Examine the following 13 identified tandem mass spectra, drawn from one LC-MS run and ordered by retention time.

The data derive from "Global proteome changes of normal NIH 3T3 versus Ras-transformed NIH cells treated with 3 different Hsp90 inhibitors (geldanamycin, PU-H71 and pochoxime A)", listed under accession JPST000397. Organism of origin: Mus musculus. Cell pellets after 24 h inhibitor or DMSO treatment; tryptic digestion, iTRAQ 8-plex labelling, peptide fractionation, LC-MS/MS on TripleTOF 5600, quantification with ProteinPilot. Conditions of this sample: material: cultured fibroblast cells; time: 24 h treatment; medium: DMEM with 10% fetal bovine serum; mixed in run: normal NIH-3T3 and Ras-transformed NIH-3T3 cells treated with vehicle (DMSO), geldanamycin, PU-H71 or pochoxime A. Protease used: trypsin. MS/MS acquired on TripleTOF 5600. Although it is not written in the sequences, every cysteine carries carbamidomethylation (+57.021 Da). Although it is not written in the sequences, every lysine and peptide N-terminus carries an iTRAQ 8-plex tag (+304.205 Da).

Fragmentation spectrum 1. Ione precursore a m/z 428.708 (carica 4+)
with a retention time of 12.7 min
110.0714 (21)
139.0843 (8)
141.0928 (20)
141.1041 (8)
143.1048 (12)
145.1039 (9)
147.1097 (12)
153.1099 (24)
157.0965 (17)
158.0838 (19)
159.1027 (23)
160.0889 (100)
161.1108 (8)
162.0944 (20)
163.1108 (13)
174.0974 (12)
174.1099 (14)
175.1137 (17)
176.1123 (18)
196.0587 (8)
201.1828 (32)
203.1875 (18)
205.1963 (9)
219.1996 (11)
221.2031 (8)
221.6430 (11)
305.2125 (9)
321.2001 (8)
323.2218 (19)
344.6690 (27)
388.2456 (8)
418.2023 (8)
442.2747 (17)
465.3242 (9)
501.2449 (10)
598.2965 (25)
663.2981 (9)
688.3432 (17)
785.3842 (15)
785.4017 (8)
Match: HMDPPPAPM[+15.9949]QDR
Reliability: strong
PTMs: oxidation on M9
Monoisotopic mass: 1710.8125 Da
Explained intensity: 24%
Neutral mass: 1710.803 Da
Fragment annotation: 418.2023 y3, 442.2747 b1, 221.6430 b1 2+, 688.3432 b3, 344.6690 b3 2+, 785.3842 b4, 501.2449 y4-CH4SO, 598.2965 y5-CH4SO, 110.0714 imm(H), 305.2125 whole tag

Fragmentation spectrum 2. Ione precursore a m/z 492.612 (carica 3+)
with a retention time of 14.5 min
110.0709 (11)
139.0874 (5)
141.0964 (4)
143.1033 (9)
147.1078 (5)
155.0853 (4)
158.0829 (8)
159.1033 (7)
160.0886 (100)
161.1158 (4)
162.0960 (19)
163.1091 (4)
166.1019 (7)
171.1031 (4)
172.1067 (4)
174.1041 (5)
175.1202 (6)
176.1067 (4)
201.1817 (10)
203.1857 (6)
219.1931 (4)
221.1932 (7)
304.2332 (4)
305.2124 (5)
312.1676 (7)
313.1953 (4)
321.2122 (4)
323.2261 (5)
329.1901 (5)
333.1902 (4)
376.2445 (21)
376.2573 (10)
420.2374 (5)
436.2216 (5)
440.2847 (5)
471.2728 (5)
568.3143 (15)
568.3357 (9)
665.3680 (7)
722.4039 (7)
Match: APPSPGPPAAPGR
Reliability: very strong
PTMs: only the fixed ones
Monoisotopic mass: 1474.8199 Da
Explained intensity: 23%
Neutral mass: 1474.814 Da
Fragment annotation: 175.1202 y1, 329.1901 y3, 471.2728 y5, 568.3143 y6, 665.3680 y7, 333.1902 y7 2+, 722.4039 y8, 376.2445 b1, 312.1676 y3-NH3, 305.2124 whole tag

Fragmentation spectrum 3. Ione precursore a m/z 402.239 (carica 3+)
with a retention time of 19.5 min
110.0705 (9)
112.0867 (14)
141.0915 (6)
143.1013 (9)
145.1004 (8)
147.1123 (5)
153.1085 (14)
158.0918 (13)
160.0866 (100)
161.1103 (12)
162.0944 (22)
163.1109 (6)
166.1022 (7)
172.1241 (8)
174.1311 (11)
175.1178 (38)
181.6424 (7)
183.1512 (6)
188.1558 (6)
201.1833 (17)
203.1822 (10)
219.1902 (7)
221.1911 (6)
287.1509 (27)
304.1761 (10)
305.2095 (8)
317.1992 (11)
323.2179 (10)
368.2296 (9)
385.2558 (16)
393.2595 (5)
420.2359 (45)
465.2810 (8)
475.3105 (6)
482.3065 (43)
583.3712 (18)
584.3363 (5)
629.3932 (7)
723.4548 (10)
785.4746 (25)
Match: DFRPPIR
Reliability: very strong
PTMs: only the fixed ones
Monoisotopic mass: 1203.7031 Da
Explained intensity: 36%
Neutral mass: 1203.695 Da
Fragment annotation: 175.1178 y1, 385.2558 y3, 482.3065 y4, 785.4746 y6, 420.2359 b1, 158.0918 y1-NH3, 368.2296 y3-NH3, 465.2810 y4-NH3, 112.0867 imm(R-NH3), 305.2095 whole tag

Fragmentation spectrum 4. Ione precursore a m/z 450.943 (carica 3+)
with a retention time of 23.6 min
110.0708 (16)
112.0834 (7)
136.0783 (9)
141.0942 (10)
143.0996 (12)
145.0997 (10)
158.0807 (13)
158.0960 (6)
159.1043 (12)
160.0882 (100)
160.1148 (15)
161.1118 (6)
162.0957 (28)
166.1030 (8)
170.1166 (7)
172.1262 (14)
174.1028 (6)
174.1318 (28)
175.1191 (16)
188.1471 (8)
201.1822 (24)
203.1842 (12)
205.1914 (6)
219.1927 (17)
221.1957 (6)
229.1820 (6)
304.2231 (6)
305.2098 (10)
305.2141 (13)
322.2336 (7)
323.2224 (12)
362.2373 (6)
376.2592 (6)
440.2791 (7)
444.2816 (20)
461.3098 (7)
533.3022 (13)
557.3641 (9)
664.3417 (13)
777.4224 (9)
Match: RILMGSTLR
Reliability: strong
PTMs: only the fixed ones
Monoisotopic mass: 1349.8120 Da
Explained intensity: 14%
Neutral mass: 1349.807 Da
Fragment annotation: 175.1191 y1, 533.3022 y5, 664.3417 y6, 777.4224 y7, 461.3098 b1, 557.3641 b2-NH3, 305.2098 whole tag

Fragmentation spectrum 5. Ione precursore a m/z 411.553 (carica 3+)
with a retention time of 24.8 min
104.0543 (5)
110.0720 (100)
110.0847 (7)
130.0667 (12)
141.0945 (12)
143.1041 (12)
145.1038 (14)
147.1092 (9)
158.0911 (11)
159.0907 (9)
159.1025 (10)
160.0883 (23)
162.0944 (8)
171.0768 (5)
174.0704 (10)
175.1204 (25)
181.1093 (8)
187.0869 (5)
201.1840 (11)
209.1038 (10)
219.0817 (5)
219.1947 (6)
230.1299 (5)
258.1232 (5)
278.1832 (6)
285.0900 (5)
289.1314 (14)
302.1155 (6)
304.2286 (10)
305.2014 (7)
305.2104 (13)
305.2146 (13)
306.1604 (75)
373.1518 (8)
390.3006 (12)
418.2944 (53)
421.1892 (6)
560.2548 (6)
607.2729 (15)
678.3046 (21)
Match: IHAWDMR
Reliability: very strong
PTMs: only the fixed ones
Monoisotopic mass: 1231.6439 Da
Explained intensity: 68%
Neutral mass: 1231.637 Da
Fragment annotation: 175.1204 y1, 306.1604 y2, 421.1892 y3, 607.2729 y4, 678.3046 y5, 418.2944 b1, 278.1832 b2 2+, 158.0911 y1-NH3, 289.1314 y2-NH3, 390.3006 a1, 181.1093 int HA-CO, 209.1038 int HA, 230.1299 int AW-CO, 258.1232 int AW, 302.1155 int WD, 373.1518 int AWD, 104.0543 imm(M), 110.0720 imm(H), 159.0907 imm(W), 305.2146 whole tag

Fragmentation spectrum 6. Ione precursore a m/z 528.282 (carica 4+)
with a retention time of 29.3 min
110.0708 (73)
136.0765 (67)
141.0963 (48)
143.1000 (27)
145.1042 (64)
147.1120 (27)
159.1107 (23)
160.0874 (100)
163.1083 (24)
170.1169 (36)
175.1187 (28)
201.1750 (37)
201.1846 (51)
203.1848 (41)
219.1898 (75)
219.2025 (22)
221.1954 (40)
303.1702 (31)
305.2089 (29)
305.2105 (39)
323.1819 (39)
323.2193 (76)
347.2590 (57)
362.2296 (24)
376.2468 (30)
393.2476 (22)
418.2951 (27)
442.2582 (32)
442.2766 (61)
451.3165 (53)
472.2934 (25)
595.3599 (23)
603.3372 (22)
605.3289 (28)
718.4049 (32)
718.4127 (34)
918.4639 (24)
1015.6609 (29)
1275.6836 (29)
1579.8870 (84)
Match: HYLFYDGESVSGK
Reliability: strong
PTMs: only the fixed ones
Monoisotopic mass: 2109.0992 Da
Explained intensity: 25%
Neutral mass: 2109.099 Da
Fragment annotation: 451.3165 y1, 595.3599 y3, 442.2766 b1, 605.3289 b2, 303.1702 b2 2+, 718.4127 b3, 110.0708 imm(H), 136.0765 imm(Y), 305.2105 whole tag

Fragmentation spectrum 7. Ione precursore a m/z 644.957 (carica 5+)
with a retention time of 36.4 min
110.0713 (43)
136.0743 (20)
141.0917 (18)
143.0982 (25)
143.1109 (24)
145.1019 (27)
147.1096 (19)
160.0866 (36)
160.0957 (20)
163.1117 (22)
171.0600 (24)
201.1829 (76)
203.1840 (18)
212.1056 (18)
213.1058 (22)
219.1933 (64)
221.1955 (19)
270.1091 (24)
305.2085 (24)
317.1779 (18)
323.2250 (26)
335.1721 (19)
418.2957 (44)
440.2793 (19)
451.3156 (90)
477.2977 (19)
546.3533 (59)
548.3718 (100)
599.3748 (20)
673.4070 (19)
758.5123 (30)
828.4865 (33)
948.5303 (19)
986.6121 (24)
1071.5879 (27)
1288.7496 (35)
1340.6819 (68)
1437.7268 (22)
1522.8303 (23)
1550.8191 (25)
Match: ATLTHWGPGDPLPGPTQGSVGQTIPK
Reliability: strong
PTMs: only the fixed ones
Monoisotopic mass: 3219.7502 Da
Explained intensity: 39%
Neutral mass: 3219.749 Da
Fragment annotation: 451.3156 y1, 548.3718 y2, 477.2977 b2, 828.4865 b5, 1071.5879 b7, 1340.6819 b10, 1437.7268 b11, 1550.8191 b12, 673.4070 b4-H2O, 1522.8303 a12, 270.1091 int PGD, 110.0713 imm(H)

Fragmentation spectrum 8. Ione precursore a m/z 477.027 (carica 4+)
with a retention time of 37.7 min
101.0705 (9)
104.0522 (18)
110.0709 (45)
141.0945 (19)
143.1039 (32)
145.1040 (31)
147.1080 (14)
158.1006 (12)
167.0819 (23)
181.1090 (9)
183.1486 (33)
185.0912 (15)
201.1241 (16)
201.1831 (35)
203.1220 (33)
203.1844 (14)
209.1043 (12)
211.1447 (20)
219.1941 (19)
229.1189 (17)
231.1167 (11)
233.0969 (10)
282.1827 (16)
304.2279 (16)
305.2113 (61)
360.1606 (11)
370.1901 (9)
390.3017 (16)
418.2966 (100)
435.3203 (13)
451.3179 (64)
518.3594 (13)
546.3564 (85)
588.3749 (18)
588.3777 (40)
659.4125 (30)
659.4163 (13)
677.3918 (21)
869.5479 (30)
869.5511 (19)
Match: LQMVEMPLAHK
Reliability: very strong
PTMs: only the fixed ones
Monoisotopic mass: 1904.0837 Da
Explained intensity: 68%
Neutral mass: 1904.079 Da
Fragment annotation: 451.3179 y1, 588.3777 y2, 659.4125 y3, 869.5511 y5, 418.2966 b1, 546.3564 b2, 677.3918 b3, 390.3017 a1, 518.3594 a2, 181.1090 int AH-CO, 183.1486 int PL-CO, 201.1241 int VE-CO, 203.1220 int MV-CO, 209.1043 int AH, 211.1447 int PL, 229.1189 int VE, 231.1167 int MV, 282.1827 int PLA, 360.1606 int MVE, 101.0705 imm(Q), 104.0522 imm(M), 110.0709 imm(H), 305.2113 whole tag

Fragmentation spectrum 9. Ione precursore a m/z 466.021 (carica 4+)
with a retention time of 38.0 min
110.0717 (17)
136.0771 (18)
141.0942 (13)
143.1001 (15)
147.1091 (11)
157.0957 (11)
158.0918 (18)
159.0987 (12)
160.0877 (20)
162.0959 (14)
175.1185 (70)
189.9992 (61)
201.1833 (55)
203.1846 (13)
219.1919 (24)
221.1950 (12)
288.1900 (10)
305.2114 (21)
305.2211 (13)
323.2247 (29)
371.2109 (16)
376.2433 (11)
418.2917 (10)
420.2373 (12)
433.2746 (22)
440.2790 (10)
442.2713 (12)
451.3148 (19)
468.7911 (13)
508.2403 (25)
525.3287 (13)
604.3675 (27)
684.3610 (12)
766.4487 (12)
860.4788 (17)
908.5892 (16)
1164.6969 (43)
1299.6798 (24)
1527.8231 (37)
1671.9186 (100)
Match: DLAHLAAEVEGK
Reliability: strong
PTMs: only the fixed ones
Monoisotopic mass: 1860.0566 Da
Explained intensity: 12%
Neutral mass: 1860.055 Da
Fragment annotation: 451.3148 y1, 420.2373 b1, 604.3675 b3, 371.2109 b4 2+, 110.0717 imm(H), 305.2114 whole tag

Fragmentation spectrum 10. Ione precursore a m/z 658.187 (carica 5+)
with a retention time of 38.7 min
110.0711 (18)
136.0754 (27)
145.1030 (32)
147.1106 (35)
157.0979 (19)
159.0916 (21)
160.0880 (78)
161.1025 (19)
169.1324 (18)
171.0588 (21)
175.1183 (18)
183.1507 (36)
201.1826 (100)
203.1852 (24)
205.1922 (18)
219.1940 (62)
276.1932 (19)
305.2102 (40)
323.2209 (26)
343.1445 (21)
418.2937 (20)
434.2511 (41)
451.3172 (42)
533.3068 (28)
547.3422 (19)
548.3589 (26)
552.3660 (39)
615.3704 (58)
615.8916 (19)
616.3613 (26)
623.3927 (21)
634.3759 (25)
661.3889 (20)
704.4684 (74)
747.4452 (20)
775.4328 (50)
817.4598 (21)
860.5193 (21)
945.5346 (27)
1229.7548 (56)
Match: ELSLSPITGSKPSAASYLGPVATK
Reliability: strong
PTMs: only the fixed ones
Monoisotopic mass: 3285.8952 Da
Explained intensity: 29%
Neutral mass: 3285.899 Da
Fragment annotation: 451.3172 y1, 552.3660 y2, 623.3927 y3, 434.2511 b1, 547.3422 b2, 634.3759 b3, 747.4452 b4, 704.4684 y4-H2O, 616.3613 b3-H2O, 136.0754 imm(Y), 305.2102 whole tag

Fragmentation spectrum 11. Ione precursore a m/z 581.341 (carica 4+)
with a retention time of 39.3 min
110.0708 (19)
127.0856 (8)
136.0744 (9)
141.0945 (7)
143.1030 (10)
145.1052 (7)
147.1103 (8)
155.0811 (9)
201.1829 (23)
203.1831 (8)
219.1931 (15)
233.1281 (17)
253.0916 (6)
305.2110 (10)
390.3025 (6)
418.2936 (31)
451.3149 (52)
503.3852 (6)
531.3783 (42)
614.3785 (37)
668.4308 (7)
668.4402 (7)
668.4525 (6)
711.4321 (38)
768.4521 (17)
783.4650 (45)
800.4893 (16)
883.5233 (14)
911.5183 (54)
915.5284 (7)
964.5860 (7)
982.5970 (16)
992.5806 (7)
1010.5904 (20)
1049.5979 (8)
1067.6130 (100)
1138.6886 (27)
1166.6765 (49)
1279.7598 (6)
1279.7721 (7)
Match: LLHDQVGVIQFGPYK
Reliability: very strong
PTMs: only the fixed ones
Monoisotopic mass: 2321.3357 Da
Explained intensity: 83%
Neutral mass: 2321.335 Da
Fragment annotation: 451.3149 y1, 614.3785 y2, 711.4321 y3, 768.4521 y4, 915.5284 y5, 418.2936 b1, 531.3783 b2, 668.4402 b3, 783.4650 b4, 911.5183 b5, 1010.5904 b6, 1067.6130 b7, 1166.6765 b8, 1279.7721 b9, 992.5806 b6-H2O, 1049.5979 b7-H2O, 390.3025 a1, 503.3852 a2, 883.5233 a5, 982.5970 a6, 1138.6886 a8, 127.0856 int GP-CO, 155.0811 int GP, 253.0916 int HD, 110.0708 imm(H), 136.0744 imm(Y), 305.2110 whole tag

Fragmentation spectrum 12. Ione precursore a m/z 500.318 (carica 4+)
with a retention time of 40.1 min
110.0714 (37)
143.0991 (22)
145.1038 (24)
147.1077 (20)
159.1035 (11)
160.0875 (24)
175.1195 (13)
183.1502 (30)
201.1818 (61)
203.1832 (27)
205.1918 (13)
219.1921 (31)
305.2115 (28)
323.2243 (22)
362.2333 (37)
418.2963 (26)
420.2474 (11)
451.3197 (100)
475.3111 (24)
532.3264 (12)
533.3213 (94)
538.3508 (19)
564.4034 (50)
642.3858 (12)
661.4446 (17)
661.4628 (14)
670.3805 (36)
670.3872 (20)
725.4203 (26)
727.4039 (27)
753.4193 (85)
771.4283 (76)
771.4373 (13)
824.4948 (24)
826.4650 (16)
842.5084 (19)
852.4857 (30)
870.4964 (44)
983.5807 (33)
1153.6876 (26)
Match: IDHTVLLGALPLK
Reliability: very strong
PTMs: only the fixed ones
Monoisotopic mass: 1997.2499 Da
Explained intensity: 55%
Neutral mass: 1997.243 Da
Fragment annotation: 451.3197 y1, 564.4034 y2, 418.2963 b1, 533.3213 b2, 670.3805 b3, 771.4283 b4, 870.4964 b5, 983.5807 b6, 1153.6876 b8, 753.4193 b4-H2O, 852.4857 b5-H2O, 642.3858 a3, 842.5084 a5, 110.0714 imm(H), 305.2115 whole tag

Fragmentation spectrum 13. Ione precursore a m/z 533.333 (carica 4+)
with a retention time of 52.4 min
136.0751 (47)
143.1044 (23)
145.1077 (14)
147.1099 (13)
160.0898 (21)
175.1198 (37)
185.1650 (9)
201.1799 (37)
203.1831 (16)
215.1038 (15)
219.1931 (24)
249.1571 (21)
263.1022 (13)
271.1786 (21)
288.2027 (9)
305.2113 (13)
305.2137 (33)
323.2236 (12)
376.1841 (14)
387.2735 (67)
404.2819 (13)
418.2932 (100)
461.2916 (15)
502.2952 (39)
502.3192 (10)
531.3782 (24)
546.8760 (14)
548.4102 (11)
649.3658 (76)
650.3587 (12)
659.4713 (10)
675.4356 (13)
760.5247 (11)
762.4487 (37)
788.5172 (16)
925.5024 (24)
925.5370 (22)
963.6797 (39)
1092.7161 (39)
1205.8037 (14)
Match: LLKELYLFDVLR
Reliability: very strong
PTMs: only the fixed ones
Monoisotopic mass: 2129.3074 Da
Explained intensity: 67%
Neutral mass: 2129.303 Da
Fragment annotation: 175.1198 y1, 288.2027 y2, 387.2735 y3, 502.2952 y4, 649.3658 y5, 762.4487 y6, 925.5024 y7, 418.2932 b1, 531.3782 b2, 963.6797 b3, 1092.7161 b4, 546.8760 b4 2+, 1205.8037 b5, 271.1786 y2-NH3, 215.1038 int DV, 263.1022 int FD, 376.1841 int LFD, 675.4356 int LKE, 788.5172 int LKEL, 136.0751 imm(Y), 305.2113 whole tag